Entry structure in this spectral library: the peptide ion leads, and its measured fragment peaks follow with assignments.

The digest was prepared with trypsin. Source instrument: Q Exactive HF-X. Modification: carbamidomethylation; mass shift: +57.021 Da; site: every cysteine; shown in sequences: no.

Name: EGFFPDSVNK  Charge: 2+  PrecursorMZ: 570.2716
101.071	13	?
102.055	32	a1
103.055	28	?
110.072	69	?
120.081	999	F immonium
129.102	195	y1-H2O
130.086	33	y1-NH3
136.076	59	?
136.087	22	?
141.066	18	?
147.113	64	y1
159.076	23	a2
159.113	14	internal SV-CO
162.103	38	?
164.082	27	?
169.061	57	b2-H2O
175.119	44	?
177.102	13	?
180.102	27	?
181.097	13	?
185.092	17	internal PD-CO
187.071	119	b2
187.108	21	internal SV
190.098	14	?
199.108	36	?
213.087	50	internal PD
226.119	33	?
227.103	157	?
235.119	48	?
244.129	27	y2-NH3
244.165	13	?
251.103	13	?
260.197	43	?
261.135	48	?
261.156	132	y2
267.149	50	?
282.108	32	internal PDS-H2O
283.144	19	?
288.134	46	?
300.119	70	internal PDS
316.129	26	b3-H2O
330.171	79	y6^2+
334.139	60	b3
346.151	80	?
353.182	25	?
360.224	23	y3
371.192	35	?
381.177	39	?
390.165	56	?
399.187	37	internal PDSV
407.192	56	?
447.256	94	y4
496.203	18	?
509.214	18	?
513.230	25	internal PDSVN
514.213	21	?
527.224	24	?
531.241	17	?
552.257	20	?
562.283	48	y5
641.326	21	y6-H2O
642.311	21	y6-NH3
659.336	357	y6
806.404	67	y7
Confidence in the match: high, 99%

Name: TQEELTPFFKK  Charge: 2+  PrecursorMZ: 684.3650
101.071	86	Q immonium
102.055	146	E immonium
110.072	258	?
119.082	818	?
120.081	263	F immonium
129.102	841	y1-H2O
130.086	249	y1-NH3
136.076	237	?
147.113	342	y1
159.091	48	?
166.061	50	?
175.119	113	?
185.092	48	?
186.088	49	?
187.144	95	internal LT-CO
195.077	364	?
201.124	67	?
202.119	94	a2
212.103	163	b2-H2O
213.087	126	b2-NH3
215.139	62	internal LT
217.134	75	internal PF-CO
230.114	999	b2
241.082	82	internal EE-H2O
244.166	128	?
245.129	156	internal PF
247.108	110	?
251.151	46	?
258.108	60	internal QE
258.145	51	?
259.093	92	internal EE
275.103	59	?
275.208	183	y2
276.171	229	internal FK
341.145	50	b3-H2O
342.130	80	b3-NH3
359.156	221	b3
370.125	51	?
392.197	171	internal PFF
404.145	52	?
422.152	54	?
422.276	188	y3
435.152	58	?
437.203	50	?
455.214	69	?
488.199	118	b4
493.245	50	internal TPFF
520.292	232	internal PFFK
621.343	49	?
624.835	99	y10-H2O^2+
625.328	82	y10-NH3^2+
648.296	96	?
666.398	909	y5
675.360	53	parent-H2O^2+
680.239	61	?
767.446	381	y6
793.323	83	?
880.530	286	y7
894.371	73	?
991.561	79	y8-H2O
1009.572	354	y8
1120.604	207	y9-H2O
1138.616	937	y9
1249.651	53	y10-NH3
Confidence in the match: high, 99%

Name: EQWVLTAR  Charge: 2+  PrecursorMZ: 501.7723
102.055	86	a1
110.072	48	?
120.081	61	?
129.066	177	?
129.102	115	?
147.076	66	?
147.113	49	?
153.102	55	?
155.082	44	?
158.092	65	y1-NH3
159.092	334	W immonium
159.112	34	?
169.134	52	?
171.113	591	?
175.119	257	y1
181.097	146	?
185.165	53	?
187.087	45	?
187.144	236	?
197.129	70	?
199.108	482	?
201.123	34	?
212.103	58	?
213.160	44	?
215.139	133	?
223.071	33	?
229.118	57	?
238.119	49	?
240.098	133	b2-H2O
241.082	45	b2-NH3
245.124	77	?
246.156	38	y2
256.129	49	?
258.109	94	b2
258.160	64	?
262.151	71	?
282.145	136	?
294.181	94	?
300.155	119	?
312.192	83	?
324.192	41	?
344.193	43	?
347.204	142	y3
361.219	210	?
385.245	35	internal VLTA
395.229	60	?
398.182	34	?
413.240	48	?
426.177	95	b3-H2O
443.254	34	?
450.761	201	?
460.288	400	y4
472.252	41	?
484.315	33	?
490.262	525	?
559.356	279	y5
589.330	999	?
702.415	735	?
745.436	380	y6
759.435	41	?
785.453	67	?
803.463	902	?
813.448	92	?
900.516	107	?
Confidence in the match: high, 99%

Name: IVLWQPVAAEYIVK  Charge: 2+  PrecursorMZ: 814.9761
101.071	310	Q immonium
102.055	152	E immonium
104.053	182	?
110.071	367	?
113.071	275	?
120.081	999	?
129.102	823	y1-H2O
130.086	136	y1-NH3
136.076	892	Y immonium
141.102	191	?
143.118	142	?
147.113	225	y1
155.081	104	?
159.092	402	W immonium
161.074	155	?
169.133	175	?
171.113	116	?
173.128	517	?
175.119	255	?
183.149	410	?
185.128	104	?
185.165	505	a2
189.069	134	?
191.118	103	?
197.128	119	?
201.123	207	?
204.113	103	?
211.144	374	?
213.087	189	?
213.160	930	b2
233.165	106	?
244.092	124	?
244.165	137	?
256.165	118	?
268.165	126	internal PVA
272.174	330	?
286.139	97	?
298.118	168	?
300.170	305	?
301.188	114	?
315.145	216	?
326.171	253	?
326.243	303	b3
339.202	131	internal PVAA
428.229	141	internal LWQ
439.255	155	?
450.235	114	?
457.288	140	?
468.246	170	internal PVAAE
521.268	100	?
522.324	170	y4
631.308	305	internal PVAAEY
634.351	145	y5-NH3
687.397	107	?
722.408	100	y6
733.417	96	?
744.392	226	?
764.453	107	?
793.445	140	y7
989.566	846	y9
1026.575	399	?
1100.603	177	y10-NH3
1155.632	127	?
1303.706	122	y11
Confidence in the match: high, 99%

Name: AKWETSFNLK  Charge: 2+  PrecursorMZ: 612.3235
102.055	19	E immonium
110.071	172	?
120.081	67	F immonium
129.102	999	y1-H2O
130.065	16	?
130.086	54	y1-NH3
136.075	36	?
147.112	85	y1
155.117	27	?
156.076	12	?
157.097	23	?
159.091	81	W immonium
164.118	24	?
170.060	24	?
175.119	36	?
183.112	43	b2-NH3
185.092	12	?
200.139	176	b2
205.100	12	?
213.087	12	?
221.103	16	?
228.134	13	internal NL
239.113	32	?
239.150	31	?
240.134	13	?
244.165	14	?
258.144	18	?
260.196	33	y2
262.118	22	internal FN
272.172	18	?
290.145	16	?
299.102	13	?
316.129	24	internal WE
343.177	21	?
349.150	19	internal SFN
357.212	23	y3-NH3
374.239	68	y3
386.218	59	b3
417.177	13	internal WET
450.197	17	internal TSFN
458.250	18	?
472.218	13	?
504.244	15	y8-NH3^2+
513.228	25	?
515.261	12	b4
521.307	36	y4
557.319	16	?
563.280	13	?
566.290	16	?
576.805	39	y9^2+
584.301	140	?
594.286	34	?
608.338	54	y5
625.148	12	?
626.300	11	?
709.387	134	y6
765.319	12	?
820.419	37	y7-H2O
838.429	137	y7
850.409	16	b7
878.404	16	?
1006.499	22	y8-H2O
1007.486	25	y8-NH3
1024.507	297	y8
Confidence in the match: high, 99%

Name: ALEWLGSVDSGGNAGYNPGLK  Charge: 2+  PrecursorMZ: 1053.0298
102.055	80	E immonium
110.071	111	?
120.081	326	?
129.102	608	y1-H2O
130.086	121	y1-NH3
136.075	419	Y immonium
138.055	130	?
147.113	227	y1
157.133	332	a2
159.091	428	W immonium
168.065	69	?
175.119	80	?
183.149	127	?
185.128	639	b2
199.107	94	?
204.087	75	?
211.144	87	?
226.118	82	?
226.155	69	?
227.102	171	?
243.133	81	?
244.165	173	?
260.197	71	y2
265.118	75	?
268.165	98	internal PGL
272.175	173	?
288.134	110	?
298.118	106	?
300.170	115	?
314.170	669	b3
316.129	217	?
317.217	68	y3
326.168	75	?
341.145	113	?
382.233	144	?
411.201	144	internal LEW-H2O
414.270	999	y4
425.213	79	?
429.212	188	internal LEW
455.228	147	?
472.254	221	a4
485.308	187	?
500.250	423	b4
528.313	279	y5
554.252	85	?
568.311	125	?
585.339	122	a5
613.334	190	b5
691.377	74	y6
717.319	159	?
727.377	164	?
748.398	184	y7
849.446	129	?
936.476	110	?
993.499	171	?
1050.521	345	?
1054.666	161	?
1151.569	345	?
1266.594	612	?
1379.676	110	?
1436.700	229	?
1475.713	74	?
1493.722	807	?
1606.808	179	?
Confidence in the match: fairly high, 90%